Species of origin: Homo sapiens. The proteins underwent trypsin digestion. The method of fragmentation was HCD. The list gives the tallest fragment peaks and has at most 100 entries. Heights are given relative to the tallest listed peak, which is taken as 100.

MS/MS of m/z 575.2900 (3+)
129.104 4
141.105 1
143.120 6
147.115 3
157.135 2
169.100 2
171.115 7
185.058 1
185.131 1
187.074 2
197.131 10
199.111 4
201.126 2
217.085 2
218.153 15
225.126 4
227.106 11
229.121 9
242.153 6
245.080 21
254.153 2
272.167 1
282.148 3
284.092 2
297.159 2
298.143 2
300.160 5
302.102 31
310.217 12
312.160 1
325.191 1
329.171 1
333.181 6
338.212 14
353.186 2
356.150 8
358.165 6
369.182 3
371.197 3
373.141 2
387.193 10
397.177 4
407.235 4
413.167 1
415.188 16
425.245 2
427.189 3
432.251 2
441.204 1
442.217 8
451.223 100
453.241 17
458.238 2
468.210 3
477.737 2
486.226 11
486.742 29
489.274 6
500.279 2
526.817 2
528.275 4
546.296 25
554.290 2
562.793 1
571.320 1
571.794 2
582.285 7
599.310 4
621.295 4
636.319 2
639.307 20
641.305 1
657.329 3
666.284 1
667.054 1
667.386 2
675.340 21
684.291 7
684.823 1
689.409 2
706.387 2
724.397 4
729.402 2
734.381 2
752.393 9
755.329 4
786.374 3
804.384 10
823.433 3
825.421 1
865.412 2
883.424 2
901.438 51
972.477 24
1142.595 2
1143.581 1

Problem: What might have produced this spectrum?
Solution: (pyro)-QLIDEGIAPEEGGVDAK [confident]

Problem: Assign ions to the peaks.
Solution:
451.223  y(9)(2+)
901.438  y(9)
302.102  DEG internal
486.742  y(10)(2+)
546.296  y(6)
972.477  y(10)
675.340  y(7)
245.080  DE internal
639.307  b(6)
453.241  b(4)
415.188  IDEG internal
218.153  y(2)
338.212  b(3)
310.217  a(3)
227.106  PE internal
804.384  y(8)
197.131  a(2)
229.121  ID internal
752.393  b(7)
442.217  y(9)-H2O(2+)
356.150  PEE internal
582.285  b(5)
171.115  GI internal
333.181  y(3)
358.165  IDE internal
242.153  GIA internal
489.274  y(5)
143.120  GI-CO internal
300.160  EGI internal
621.295  b(6)-H2O
225.126  b(2)
724.397  a(7)
199.111  PE-CO internal
129.104  y(1)-H2O
786.374  y(8)-H2O
823.433  b(8)
282.148  EGI-H2O internal
657.329  y(7)-H2O
147.115  y(1)
427.189  APEE internal
371.197  EGIA internal
734.381  b(7)-H2O
217.085  DE-CO internal
883.424  y(9)-H2O
373.141  EEGG internal
187.074  EG internal
571.794  y(12)(2+)
432.251  y(4)
1142.595  y(12)
298.143  APE internal
169.100  AP internal
201.126  y(2)-NH3
477.737  y(10)-H2O(2+)
554.290  a(5)
636.319  y(13)(2+)
425.245  a(4)
157.135  IA-CO internal
284.092  DEG-H2O internal
185.131  IA internal
684.823  y(14)-H2O(2+)
562.793  y(12)-H2O(2+)
329.171  y(7)-H2O(2+)
141.105  AP-CO internal

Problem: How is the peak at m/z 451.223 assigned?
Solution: You are looking at y(9)(2+) at m/z 451.223, which corresponds to the last 9 residues (PEEGGVDAK), charge 2+.